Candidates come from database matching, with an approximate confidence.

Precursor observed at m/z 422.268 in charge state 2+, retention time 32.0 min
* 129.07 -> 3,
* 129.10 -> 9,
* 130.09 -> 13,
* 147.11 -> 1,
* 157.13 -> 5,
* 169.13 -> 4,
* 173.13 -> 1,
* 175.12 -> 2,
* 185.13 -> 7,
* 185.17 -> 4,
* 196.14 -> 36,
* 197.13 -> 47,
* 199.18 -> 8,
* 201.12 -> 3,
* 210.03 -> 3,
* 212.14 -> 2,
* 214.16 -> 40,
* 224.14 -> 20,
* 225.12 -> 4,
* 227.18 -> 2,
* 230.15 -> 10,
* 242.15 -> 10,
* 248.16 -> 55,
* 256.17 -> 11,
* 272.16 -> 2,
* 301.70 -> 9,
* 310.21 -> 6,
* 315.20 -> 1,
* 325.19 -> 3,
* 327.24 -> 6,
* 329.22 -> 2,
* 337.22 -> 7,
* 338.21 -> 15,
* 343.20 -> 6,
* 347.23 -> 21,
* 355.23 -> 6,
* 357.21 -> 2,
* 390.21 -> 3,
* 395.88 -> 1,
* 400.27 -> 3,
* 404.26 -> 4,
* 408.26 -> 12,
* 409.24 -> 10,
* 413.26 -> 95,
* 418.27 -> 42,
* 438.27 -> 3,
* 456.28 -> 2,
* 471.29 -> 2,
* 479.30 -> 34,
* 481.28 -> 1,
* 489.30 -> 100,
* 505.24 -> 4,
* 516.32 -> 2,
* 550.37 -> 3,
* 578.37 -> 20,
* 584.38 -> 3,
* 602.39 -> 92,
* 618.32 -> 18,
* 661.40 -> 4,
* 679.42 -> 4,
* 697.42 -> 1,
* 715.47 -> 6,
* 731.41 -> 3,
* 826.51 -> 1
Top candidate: QIIAAVTK
How sure: 99%
Alternatives: none
Share of listed intensity explained: 81%; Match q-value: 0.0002; Protein match: Conserved domain protein (cbdbA1024, A0A916KMN4); Residues: 323-330
Labelled peaks: y5 at 489.30; prec-18(2+) at 413.26; y6 at 602.39; y2 at 248.16; y4 at 418.27; a2 at 214.16; b5-18 at 479.30; y3 at 347.23; b2-18 at 224.14; b6-18 at 578.37; b3-17 at 338.21; y1-17 at 130.09; b4-18 at 408.26; internal-IAA at 256.17; y2-18 at 230.15; b4-17 at 409.24; b2 at 242.15; y6(2+) at 301.70; y1-18 at 129.10; internal-II-28 at 199.18; b3-18 at 337.22; internal-IA at 185.13; a3 at 327.24; y7 at 715.47; b3 at 355.23; internal-AAVT at 343.20; internal-IA-28 at 157.13; b7-18 at 679.42; b2-17 at 225.12; y6-18 at 584.38; y4-17(2+) at 201.12; internal-AVT at 272.16; internal-II at 227.18; y5-18 at 471.29; y3-18 at 329.22; y1 at 147.11; b7 at 697.42

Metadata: Origin (species): Dehalococcoides mccartyi CBDB1. Sample details: strain: CBDB1; material: cells; medium: carbonate-buffered synthetic medium with acetate, hydrogen and 1,2,3-trichlorobenzene. Digest: trypsin.